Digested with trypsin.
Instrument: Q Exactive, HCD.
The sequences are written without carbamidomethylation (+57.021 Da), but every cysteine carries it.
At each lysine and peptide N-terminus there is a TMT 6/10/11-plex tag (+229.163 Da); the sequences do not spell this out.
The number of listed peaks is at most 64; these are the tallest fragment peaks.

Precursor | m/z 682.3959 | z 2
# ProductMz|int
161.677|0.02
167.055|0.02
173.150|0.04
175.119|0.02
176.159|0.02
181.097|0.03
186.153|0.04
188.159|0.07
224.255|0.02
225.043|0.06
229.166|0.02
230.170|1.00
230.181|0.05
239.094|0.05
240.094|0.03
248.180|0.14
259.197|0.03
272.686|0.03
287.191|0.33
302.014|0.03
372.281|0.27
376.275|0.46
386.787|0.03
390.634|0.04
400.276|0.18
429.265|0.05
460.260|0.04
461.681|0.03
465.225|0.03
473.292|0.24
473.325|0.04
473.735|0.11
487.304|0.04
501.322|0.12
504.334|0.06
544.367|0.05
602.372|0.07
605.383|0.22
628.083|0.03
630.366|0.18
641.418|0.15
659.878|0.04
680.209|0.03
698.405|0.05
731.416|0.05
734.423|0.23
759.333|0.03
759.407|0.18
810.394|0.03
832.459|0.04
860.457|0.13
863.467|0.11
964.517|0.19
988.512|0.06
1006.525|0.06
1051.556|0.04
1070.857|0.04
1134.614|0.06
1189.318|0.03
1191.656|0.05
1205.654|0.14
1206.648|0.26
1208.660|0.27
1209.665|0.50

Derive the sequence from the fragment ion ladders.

The precursor is at m/z 682.3959, its charge is 2+, and its neutral mass is 1362.777 Da.

Reading the y ions from the C-terminus, with water plus a proton (19.018) as the start:
y1 376.275: +357.257 = K(+229.16)
y2 504.334: +128.059 = Q
y3 605.383: +101.049 = T
y4 734.423: +129.040 = E
y5 863.467: +129.044 = E
y6 964.517: +101.050 = T
From the end of the y ladder to the whole peptide (MH+): 399.27 = a gap consistent with A + V, or G + L/I, after taking off the terminal +229.16

Reading from the N-terminal end, the b series starts at a proton (1.007):
b1 287.191: +286.184 = G with the terminal +229.16
b2 400.276: +113.085 = L/I
b3 501.322: +101.046 = T
b4 630.366: +129.044 = E
b5 759.407: +129.041 = E
b6 860.457: +101.050 = T
b7 988.512: +128.055 = Q
From the final b ion to the full peptide (MH+, water subtracted): 357.26 = K(+229.16)

For the matched peptide, GITEETQK, the calculated mass is 1362.776 Da. These steps cannot tell L from I.

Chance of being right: 99%
Fragment assignments:
- intact tag, 230.170
- a1, 259.197
- b1, 287.191
- a2, 372.281
- y1, 376.275
- b2, 400.276
- a3, 473.325
- y2-NH3, 487.304
- b3, 501.322
- y2, 504.334
- a4, 602.372
- y3, 605.383
- b4, 630.366
- a5, 731.416
- y4, 734.423
- b5, 759.407
- a6, 832.459
- b6, 860.457
- y5, 863.467
- y6, 964.517
- b7, 988.512